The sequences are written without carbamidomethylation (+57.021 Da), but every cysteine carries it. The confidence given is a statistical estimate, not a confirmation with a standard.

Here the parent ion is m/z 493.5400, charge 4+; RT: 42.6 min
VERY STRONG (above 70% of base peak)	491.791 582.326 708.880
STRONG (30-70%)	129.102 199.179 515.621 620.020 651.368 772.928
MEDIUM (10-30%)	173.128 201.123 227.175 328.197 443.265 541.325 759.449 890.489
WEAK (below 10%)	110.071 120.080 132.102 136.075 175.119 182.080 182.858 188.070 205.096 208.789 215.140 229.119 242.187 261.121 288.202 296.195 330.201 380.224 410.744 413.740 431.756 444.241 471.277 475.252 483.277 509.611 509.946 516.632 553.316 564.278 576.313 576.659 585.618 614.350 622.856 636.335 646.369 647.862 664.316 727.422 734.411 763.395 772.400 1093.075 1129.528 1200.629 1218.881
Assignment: LISLKDGYVPPKSRELR
Confidence in the match: 99%
Competing matches: none close
Modified residues: none
Chemical formula: C89H151N25O25
Calculated monoisotopic mass: 1970.1313 Da
Explained intensity: 74%
Bond coverage: 12 of 16
Organism: Homo sapiens
Peaks accounted for: y8++ 491.79, y15+++ 582.33, y12++ 708.88, a2 199.18, y13+++ 515.62, y11++ 651.37, y16+++ 620.02, y13++ 772.93, int IS-CO 173.13, y7++ 443.27, int IS 201.12, y8+++ 328.20, b2 227.18, y9++ 541.33, b8 890.49, y2 288.20, y14+++ 553.32, y10++ 622.86, Imm-Y 136.08, y8-NH3++ 483.28, int LK 242.19, y1 175.12, int SLKD 444.24, y10-NH3++ 614.35, b3-H2O 296.20

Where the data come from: The sample originates from Homo sapiens. Precursor fragmentation: HCD.